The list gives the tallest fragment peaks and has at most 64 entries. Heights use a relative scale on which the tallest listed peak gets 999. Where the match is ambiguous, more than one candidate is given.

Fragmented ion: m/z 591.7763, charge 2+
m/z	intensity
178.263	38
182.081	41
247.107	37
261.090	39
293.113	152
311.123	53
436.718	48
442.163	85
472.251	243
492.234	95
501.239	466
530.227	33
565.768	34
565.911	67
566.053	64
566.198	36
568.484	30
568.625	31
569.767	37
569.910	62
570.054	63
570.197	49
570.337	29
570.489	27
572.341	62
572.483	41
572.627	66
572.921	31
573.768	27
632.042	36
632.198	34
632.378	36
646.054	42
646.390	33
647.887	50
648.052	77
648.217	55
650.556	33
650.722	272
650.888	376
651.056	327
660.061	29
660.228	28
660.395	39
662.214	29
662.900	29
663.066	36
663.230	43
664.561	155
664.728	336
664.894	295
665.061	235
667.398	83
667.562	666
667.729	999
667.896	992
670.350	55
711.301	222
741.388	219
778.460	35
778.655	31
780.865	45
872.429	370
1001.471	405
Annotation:
* 182.081 = y1 +Y
* 311.123 = y2 +E
* 442.163 = y3 +M
* 711.301 = y6 +PTA
* 472.251 = b4
* 670.350 = b6 +PT
* 741.388 = b7 +A
* 872.429 = b8 +M
* 436.718 = b8++
* 1001.471 = b9 +E
* 501.239 = b9++
* 293.113 = y2-H2O
* 492.234 = b9-H2O++
* 530.227 = internal PTAME
Top hit: RSDLPTAMEY (very strong)
Modified residues: none
Chemical formula: C50H79N13O18S
Calculated mass: 1181.5387 Da
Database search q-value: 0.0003
Protein's organism: Homo sapiens
Observed mass: 1181.538 Da
Stretches of unproven order: R1-L4, P5-T6

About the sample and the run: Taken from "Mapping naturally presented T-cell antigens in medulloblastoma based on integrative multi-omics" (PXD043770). The sample analysed here came from Homo sapiens. Digestion enzyme: none used. Instrument used: Orbitrap Fusion Lumos. Fragmentation used: CID.